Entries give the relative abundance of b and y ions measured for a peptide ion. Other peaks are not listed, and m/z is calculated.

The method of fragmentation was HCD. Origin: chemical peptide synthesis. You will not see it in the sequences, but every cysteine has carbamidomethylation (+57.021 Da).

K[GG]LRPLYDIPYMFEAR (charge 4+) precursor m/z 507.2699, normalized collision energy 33
```text
	175.119 : 14 y1
	246.156 : 33 y2
	261.637 : 7 y4^2
	327.157 : 2 y5^2
	356.229 : 4 b2
	361.737 : 3 b5^2
	375.199 : 29 y3
	443.269 : 3 b6^2
	457.215 : 5 y7^2
	500.782 : 80 b7^2
	512.330 : 6 b3
	522.267 : 100 y4
	557.324 : 34 b8^2
	605.851 : 23 b9^2
	609.383 : 2 b4
	653.308 : 71 y5
	687.382 : 5 b10^2
	722.467 : 6 b5
	816.371 : 22 y6
	885.531 : 4 b6
	913.424 : 13 y7
	1000.557 : 76 b7
	1113.641 : 34 b8
```

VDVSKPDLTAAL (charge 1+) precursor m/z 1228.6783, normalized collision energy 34
```text
	132.102 : 2 y1
	203.139 : 11 y2
	215.103 : 92 b2
	274.176 : 5 y3
	314.171 : 100 b3
	375.224 : 8 y4
	401.203 : 97 b4
	488.308 : 5 y5
	529.298 : 23 b5
	626.351 : 36 b6
	700.388 : 93 y7
	741.378 : 37 b7
	828.483 : 37 y8
	854.462 : 21 b8
	915.515 : 14 y9
	955.509 : 12 b9
	1014.583 : 8 y10
	1026.547 : 13 b10
	1097.584 : 16 b11
	1129.610 : 4 y11
```

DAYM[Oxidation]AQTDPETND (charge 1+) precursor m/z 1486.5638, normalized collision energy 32
```text
	248.088 : 2 y2
	349.135 : 18 y3
	350.135 : 46 b3
	478.178 : 2 y4
	497.170 : 52 b4
	568.207 : 30 b5
	575.231 : 100 y5
	690.258 : 9 y6
	696.266 : 16 b6
	791.305 : 4 y7
	797.313 : 9 b7
	912.340 : 5 b8
	919.364 : 3 y8
```

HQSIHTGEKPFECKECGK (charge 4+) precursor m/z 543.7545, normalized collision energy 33
```text
	147.113 : 26 y1
	204.134 : 29 y2
	266.125 : 53 b2
	302.154 : 100 b5^2
	352.677 : 29 b6^2
	353.157 : 26 b3
	364.165 : 41 y3
	372.525 : 6 b10^3
	381.188 : 12 b7^2
	391.170 : 35 y6^2
	445.709 : 21 b8^2
	455.691 : 9 y7^2
	466.241 : 76 b4
	493.208 : 44 y4
	509.757 : 24 b9^2
	517.905 : 9 b13^3
	523.906 : 26 y13^3
	529.226 : 9 y8^2
	569.592 : 29 y14^3
	577.752 : 50 y9^2
	603.300 : 26 b5
	607.287 : 9 y15^3
	621.302 : 29 y5
	631.817 : 9 b11^2
	636.298 : 18 y16^3
	641.800 : 15 y10^2
	675.968 : 21 b17^3
	678.984 : 18 y17^3
	696.339 : 15 b12^2
	706.321 : 9 y11^2
	734.832 : 53 y12^2
	776.354 : 29 b13^2
	781.333 : 53 y6
	785.355 : 100 y13^2
	853.885 : 12 y14^2
	890.411 : 15 b8
	910.376 : 32 y7
	1057.444 : 12 y8
	1154.497 : 68 y9
```

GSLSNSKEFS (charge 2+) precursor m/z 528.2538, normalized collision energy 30
```text
	106.050 : 62 y1
	145.061 : 15 b2
	253.118 : 26 y2
	258.145 : 10 b3
	345.177 : 23 b4
	402.198 : 6 b8^2
	456.227 : 14 y8^2
	459.220 : 18 b5
	475.733 : 3 b9^2
	510.256 : 22 y4
	546.252 : 29 b6
	597.288 : 29 y5
	674.347 : 11 b7
	711.331 : 46 y6
	798.363 : 100 y7
	803.389 : 42 b8
	911.447 : 12 y8
	950.458 : 16 b9
```